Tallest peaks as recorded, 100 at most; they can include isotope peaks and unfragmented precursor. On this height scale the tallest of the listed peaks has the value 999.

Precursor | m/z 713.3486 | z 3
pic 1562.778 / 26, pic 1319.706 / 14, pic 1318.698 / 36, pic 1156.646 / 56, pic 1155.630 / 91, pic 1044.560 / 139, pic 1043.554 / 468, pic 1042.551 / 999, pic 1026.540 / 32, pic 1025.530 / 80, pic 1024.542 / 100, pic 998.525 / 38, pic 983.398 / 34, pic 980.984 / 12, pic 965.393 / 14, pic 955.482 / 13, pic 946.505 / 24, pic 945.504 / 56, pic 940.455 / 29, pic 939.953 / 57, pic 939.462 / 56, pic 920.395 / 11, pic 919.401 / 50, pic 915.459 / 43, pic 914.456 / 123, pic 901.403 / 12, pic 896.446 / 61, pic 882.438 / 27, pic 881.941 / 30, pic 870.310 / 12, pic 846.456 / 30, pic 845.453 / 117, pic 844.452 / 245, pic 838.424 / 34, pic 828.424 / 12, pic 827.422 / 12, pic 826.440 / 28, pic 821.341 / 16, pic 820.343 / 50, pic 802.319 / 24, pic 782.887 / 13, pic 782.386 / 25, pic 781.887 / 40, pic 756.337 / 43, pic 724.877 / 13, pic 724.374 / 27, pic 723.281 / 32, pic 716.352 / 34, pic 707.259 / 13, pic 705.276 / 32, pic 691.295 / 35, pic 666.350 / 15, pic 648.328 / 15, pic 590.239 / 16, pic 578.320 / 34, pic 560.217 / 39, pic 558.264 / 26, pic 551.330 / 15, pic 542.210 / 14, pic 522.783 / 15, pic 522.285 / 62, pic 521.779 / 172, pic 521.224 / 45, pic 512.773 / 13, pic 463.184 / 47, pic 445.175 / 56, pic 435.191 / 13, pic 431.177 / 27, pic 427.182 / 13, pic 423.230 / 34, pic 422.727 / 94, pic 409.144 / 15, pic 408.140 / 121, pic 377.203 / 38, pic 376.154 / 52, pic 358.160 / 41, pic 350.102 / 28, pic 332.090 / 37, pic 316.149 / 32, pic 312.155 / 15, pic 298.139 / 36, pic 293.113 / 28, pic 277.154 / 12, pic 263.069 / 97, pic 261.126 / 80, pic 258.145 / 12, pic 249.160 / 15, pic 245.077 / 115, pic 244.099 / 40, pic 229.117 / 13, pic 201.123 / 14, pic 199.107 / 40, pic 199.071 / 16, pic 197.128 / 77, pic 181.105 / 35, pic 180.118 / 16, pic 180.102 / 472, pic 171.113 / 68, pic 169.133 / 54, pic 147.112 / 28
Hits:
  LM[Oxidation]DSIDEYIPTPVRDTEK (very high)
Modifications: oxidation on M2
Monoisotopic mass: 2137.0249 Da
Precursor error: -0.4 ppm
Share of listed intensity explained: 86%
Cleavages seen: 13 of 17
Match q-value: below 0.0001
Source protein: Elongation factor Tu (tufA, G9FI86)
Location: 202-219
Species: Phaeocystis antarctica
Neutral mass: 2137.024 Da
Stretches of unproven order: L1-M2, P12-V13, R14-D15, T16-E17
Fragment matches:
- y1, 147.112
- internal PT-CO, 171.113
- y3-H2O 2+, 180.102
- b2-CH4SO, 197.128
- internal PT, 199.107
- internal SI, 201.123
- internal ID, 229.117
- internal DE, 245.077
- internal YI-CO, 249.160
- y2-H2O, 258.145
- b2, 261.126
- internal M[Oxidation]D, 263.069
- internal YI, 277.154
- internal EY, 293.113
- internal DSI-H2O, 298.139
- b3-CH4SO, 312.155
- internal DSI, 316.149
- internal M[Oxidation]DS-H2O, 332.090
- internal M[Oxidation]DS, 350.102
- internal IDE, 358.160
- b3, 376.154
- y3, 377.203
- internal DEY, 408.140
- internal DEY M+1, 409.144
- y7 2+, 422.727
- y7 2+ M+1, 423.230
- internal DSID, 431.177
- a4, 435.191
- b4-H2O, 445.175
- b4, 463.184
- y9-H2O 2+, 512.773
- internal IDEY, 521.224
- y9 2+, 521.779
- y9 2+ M+1, 522.285
- y9 2+ M+2, 522.783
- internal PTPVR, 551.330
- b5-H2O, 558.264
- y10 2+, 578.320
- y5, 648.328
- b6, 691.295
- y12 2+, 724.374
- y12 2+ M+1, 724.877
- b7-CH4SO, 756.337
- y13 2+, 781.887
- y13 2+ M+1, 782.386
- y13 2+ M+2, 782.887
- b7-H2O, 802.319
- b7, 820.343
- b7 M+1, 821.341
- y7-H2O, 826.440
- y7-NH3, 827.422
- y7-NH3 M+1, 828.424
- y14 2+, 838.424
- y7, 844.452
- y7 M+1, 845.453
- y7 M+2, 846.456
- y15 2+, 881.941
- y15 2+ M+1, 882.438
- b8-CH4SO, 919.401
- y16 2+, 939.462
- y8, 945.504
- y8 M+1, 946.505
- b8-H2O, 965.393
- b8, 983.398
- y9-H2O, 1024.542
- y9-NH3, 1025.530
- y9-NH3 M+1, 1026.540
- y9, 1042.551
- y9 M+1, 1043.554
- y9 M+2, 1044.560
- y10, 1155.630
- y11, 1318.698
- y11 M+1, 1319.706
- y13, 1562.778

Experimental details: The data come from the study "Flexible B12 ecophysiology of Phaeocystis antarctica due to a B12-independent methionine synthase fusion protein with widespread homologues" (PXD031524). Organism of origin: Phaeocystis antarctica. The proteins underwent trypsin digestion. Instrument of acquisition: Q Exactive.